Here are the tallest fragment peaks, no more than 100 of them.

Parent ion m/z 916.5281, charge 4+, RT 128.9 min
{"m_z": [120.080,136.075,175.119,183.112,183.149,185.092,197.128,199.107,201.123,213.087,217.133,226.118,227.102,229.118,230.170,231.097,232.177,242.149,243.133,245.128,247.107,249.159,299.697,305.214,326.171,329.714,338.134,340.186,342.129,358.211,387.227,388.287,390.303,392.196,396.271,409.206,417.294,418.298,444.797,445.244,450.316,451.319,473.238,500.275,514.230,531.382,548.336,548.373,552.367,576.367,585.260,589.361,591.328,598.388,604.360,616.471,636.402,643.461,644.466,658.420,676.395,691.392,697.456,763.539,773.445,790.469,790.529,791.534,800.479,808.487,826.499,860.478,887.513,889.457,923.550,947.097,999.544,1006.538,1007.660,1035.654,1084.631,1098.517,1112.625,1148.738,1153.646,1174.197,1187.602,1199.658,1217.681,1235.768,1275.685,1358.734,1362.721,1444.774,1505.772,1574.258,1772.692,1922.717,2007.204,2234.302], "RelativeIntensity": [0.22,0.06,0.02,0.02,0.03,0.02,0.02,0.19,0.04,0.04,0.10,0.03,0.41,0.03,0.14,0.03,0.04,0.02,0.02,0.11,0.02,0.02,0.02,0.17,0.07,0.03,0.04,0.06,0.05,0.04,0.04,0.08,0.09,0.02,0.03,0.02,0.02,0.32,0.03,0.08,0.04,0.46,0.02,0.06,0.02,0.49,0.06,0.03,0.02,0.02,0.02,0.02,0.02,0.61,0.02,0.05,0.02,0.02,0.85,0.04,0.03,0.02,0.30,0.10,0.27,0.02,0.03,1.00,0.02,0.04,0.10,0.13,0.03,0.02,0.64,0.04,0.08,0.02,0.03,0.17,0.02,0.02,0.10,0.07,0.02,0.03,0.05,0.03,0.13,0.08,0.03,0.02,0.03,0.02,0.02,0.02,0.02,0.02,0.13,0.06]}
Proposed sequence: (+304.21)-LLLFPFLSPQK(+304.21)DPEIYTEPEVFK(+304.21)
Probability correct: 99%
Competing matches: none close
Mods: a TMTpro tag on the N-terminus, a TMTpro tag on K11 and a TMTpro tag on K23
Elemental formula: C158[13C]21H275N29[15N]6O45
Calculated monoisotopic mass: 3662.0833 Da
Explained intensity: 81%
Protein: Prostacyclin synthase (Ptgis, O35074)
Order taken from the database: P5-F6, P9-K11, D12-E14, T17-E18
Peak annotations:
| m/z | ion |
|---|---|
| 451.319 | y1+ |
| 598.388 | y2+ |
| 299.697 | y2++ |
| 697.456 | y3+ |
| 826.499 | y4+ |
| 923.550 | y5+ |
| 1153.646 | y7+ |
| 418.298 | b1+ |
| 531.382 | b2+ |
| 644.466 | b3+ |
| 791.534 | b4+ |
| 1035.654 | b6+ |
| 1148.738 | b7+ |
| 1235.768 | b8+ |
| 947.097 | b11++ |
| 2234.302 | b14+ |
| 1174.197 | b15++ |
| 808.487 | y4-H2O+ |
| 390.303 | a1+ |
| 616.471 | a3+ |
| 763.539 | a4+ |
| 1007.660 | a6+ |
| 183.112 | LS-H2O internal |
| 185.092 | SP internal |
| 199.107 | PE-CO internal |
| 201.123 | LS internal |
| 213.087 | DP internal |
| 217.133 | FP-CO internal |
| 226.118 | PQ internal |
| 227.102 | PE internal |
| 229.118 | EV internal |
| 231.097 | TE internal |
| 243.133 | EI internal |
| 245.128 | FP internal |
| 326.171 | PEV internal |
| 340.186 | PEI internal |
| 342.129 | DPE internal |
| 358.211 | LFP internal |
| 392.196 | FPF internal |
| 445.244 | PFLS internal |
| 473.238 | PEVF internal |
| 548.336 | K(+304.21)D internal |
| 658.420 | PQK(+304.21) internal |
| 676.395 | QK(+304.21)D internal |
| 773.445 | PQK(+304.21)D internal |
| 999.544 | PQK(+304.21)DPE internal |
| 120.080 | imm F |
| 136.075 | imm Y |
| 305.214 | cleaved tag |
Probable second peptide in the scan: (+304.21)-SALDDTVLQVMEM(+15.99)INENAK(+304.21), 3+, precursor 915.82. Ions: b3+ 576.367, y3+ 636.402, b4+ 691.392, b7+ 1006.538

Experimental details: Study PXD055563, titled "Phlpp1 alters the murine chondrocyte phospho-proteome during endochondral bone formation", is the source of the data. Species: Mus musculus. Sample conditions: material: chondrocytes; extract: total protein (unenriched); fraction: 05. Peptides were produced with trypsin as the protease. Instrument | Orbitrap Fusion Lumos.